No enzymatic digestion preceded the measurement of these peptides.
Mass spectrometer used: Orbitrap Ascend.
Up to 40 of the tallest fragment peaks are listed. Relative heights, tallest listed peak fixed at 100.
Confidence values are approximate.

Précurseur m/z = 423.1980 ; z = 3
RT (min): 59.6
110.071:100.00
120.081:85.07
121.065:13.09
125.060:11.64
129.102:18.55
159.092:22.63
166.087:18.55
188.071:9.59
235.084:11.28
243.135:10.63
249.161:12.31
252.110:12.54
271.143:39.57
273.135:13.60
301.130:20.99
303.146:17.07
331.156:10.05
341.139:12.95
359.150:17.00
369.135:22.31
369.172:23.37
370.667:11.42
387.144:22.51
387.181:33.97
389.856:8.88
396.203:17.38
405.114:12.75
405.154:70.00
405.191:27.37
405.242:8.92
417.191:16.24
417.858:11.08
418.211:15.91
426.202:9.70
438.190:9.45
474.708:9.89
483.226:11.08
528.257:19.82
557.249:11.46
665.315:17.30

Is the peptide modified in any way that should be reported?
None.

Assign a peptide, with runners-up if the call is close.
HYLNHWNHF, probability 0.99

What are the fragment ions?
110.071 imm. H; 120.081 imm. F; 159.092 imm. W; 166.087 y1; 252.110 internal NH; 273.135 a2; 301.130 b2; 303.146 y2; 370.667 y5 2+; 396.203 b3-H2O; 417.191 y3; 426.202 b6 2+; 438.190 internal NHW; 474.708 b7-NH3 2+; 483.226 b7 2+; 528.257 b4; 557.249 y8-NH3 2+; 665.315 b5

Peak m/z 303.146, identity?
That peak, m/z 303.146, is y2: the last 2 residues (HF), charge 1+.

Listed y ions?
y1, y2, y3 and y5.

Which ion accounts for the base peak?
The ion imm. H gives the peak at m/z 110.071; it corresponds to the immonium ion of histidine.